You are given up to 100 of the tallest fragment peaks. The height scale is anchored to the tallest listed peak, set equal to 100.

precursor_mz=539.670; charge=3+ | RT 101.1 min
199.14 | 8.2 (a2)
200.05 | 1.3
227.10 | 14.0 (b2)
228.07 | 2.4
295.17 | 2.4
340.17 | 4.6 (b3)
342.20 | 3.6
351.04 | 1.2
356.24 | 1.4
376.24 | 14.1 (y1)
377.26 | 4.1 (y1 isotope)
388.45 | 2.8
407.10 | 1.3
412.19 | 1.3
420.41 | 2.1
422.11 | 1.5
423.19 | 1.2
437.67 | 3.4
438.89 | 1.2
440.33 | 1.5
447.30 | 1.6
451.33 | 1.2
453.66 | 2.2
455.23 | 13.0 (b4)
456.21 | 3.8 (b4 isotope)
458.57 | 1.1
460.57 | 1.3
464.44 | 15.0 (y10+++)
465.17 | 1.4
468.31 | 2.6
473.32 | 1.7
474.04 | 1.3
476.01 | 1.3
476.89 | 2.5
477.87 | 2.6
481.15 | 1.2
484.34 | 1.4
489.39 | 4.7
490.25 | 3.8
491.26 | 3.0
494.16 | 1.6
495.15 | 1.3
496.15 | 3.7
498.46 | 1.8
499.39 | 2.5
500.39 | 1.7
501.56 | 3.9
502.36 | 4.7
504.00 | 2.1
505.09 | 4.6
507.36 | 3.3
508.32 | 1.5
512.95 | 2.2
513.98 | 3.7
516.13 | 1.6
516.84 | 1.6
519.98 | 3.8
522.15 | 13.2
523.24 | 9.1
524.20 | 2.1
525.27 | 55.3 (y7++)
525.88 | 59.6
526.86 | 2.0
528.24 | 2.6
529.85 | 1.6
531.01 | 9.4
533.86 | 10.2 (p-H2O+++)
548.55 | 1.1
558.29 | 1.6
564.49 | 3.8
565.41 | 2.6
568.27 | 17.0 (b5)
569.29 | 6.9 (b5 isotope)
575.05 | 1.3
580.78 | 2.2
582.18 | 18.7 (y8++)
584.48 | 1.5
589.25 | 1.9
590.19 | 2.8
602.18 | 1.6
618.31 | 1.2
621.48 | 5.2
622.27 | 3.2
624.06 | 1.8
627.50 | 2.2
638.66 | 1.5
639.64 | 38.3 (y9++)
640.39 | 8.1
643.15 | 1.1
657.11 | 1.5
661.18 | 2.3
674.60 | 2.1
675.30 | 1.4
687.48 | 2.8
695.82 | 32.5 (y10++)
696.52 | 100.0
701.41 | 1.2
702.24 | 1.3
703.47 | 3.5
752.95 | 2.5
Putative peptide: LLLDIPLQTPHK[TMT6plex], 0.99
Mods: a TMT 6/10/11-plex tag on K12
Explained intensity: 41%
Bond coverage: 5 of 11
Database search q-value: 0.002
Precursor neutral mass: 1615.988 Da

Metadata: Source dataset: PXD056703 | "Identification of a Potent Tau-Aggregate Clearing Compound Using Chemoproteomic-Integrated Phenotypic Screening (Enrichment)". Taxonomy: Homo sapiens. Recorded for this sample: strain: SH-SY5Y; material: cell lysate; extract: streptavidin enrichment of probe-labelled proteins. Proteins were proteolysed with trypsin. The instrument was Orbitrap Fusion Lumos, and the fragmentation method was CID. Fragment masses are of low resolution, good to about 0.5 m/z.